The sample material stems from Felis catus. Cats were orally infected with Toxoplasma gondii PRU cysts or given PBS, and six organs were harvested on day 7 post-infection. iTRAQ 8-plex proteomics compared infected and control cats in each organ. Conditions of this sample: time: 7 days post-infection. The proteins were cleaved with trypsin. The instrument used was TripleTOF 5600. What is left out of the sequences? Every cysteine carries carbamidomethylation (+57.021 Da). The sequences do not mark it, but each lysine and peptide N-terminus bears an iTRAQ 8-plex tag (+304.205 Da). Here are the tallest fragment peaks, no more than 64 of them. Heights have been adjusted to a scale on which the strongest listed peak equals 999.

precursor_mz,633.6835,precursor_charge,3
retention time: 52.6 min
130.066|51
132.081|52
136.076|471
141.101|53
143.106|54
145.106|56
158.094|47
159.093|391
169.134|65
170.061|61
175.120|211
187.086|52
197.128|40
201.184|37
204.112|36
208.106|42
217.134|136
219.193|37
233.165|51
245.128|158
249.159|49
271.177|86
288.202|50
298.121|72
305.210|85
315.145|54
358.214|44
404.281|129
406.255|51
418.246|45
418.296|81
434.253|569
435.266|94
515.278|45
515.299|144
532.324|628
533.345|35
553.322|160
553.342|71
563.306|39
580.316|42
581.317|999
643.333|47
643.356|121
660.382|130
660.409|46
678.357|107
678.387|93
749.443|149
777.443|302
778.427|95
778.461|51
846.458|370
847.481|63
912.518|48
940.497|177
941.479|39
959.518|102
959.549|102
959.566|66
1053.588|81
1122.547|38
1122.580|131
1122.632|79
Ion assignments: 581.32 = b2; 532.32 = y4; 434.25 = b1; 136.08 = immonium Y; 159.09 = immonium W; 846.46 = y6; 777.44 = b4; 175.12 = y1; 940.50 = b5; 553.32 = a2; 245.13 = int FP; 749.44 = a4; 515.30 = y4-NH3; 217.13 = int FP-CO; 660.38 = y5; 643.36 = y5-NH3; 959.55 = y7; 435.27 = y3; 678.39 = b3; 271.18 = y2-NH3; 305.21 = cleaved tag; 1053.59 = b6; 1122.63 = y8; 169.13 = int PV-CO; 315.15 = int WQ; 406.26 = a1; 288.20 = y2; 158.09 = y1-NH3; 418.25 = y3-NH3; 358.21 = int PFL; 197.13 = int PV; 563.31 = b2-H2O
Peptide matches: {"EFPVYLWQPFLR": "99%"}
Elemental formula: C88[13C]7H135N20[15N]O20
Share of listed intensity explained: 76%
Backbone bonds with an ion: 11 of 11
From protein: Niban 1/2/3 domain-containing protein (NIBAN1, A0ABI7WMA9)
Organism: Felis catus
Residues whose order the peaks leave open: none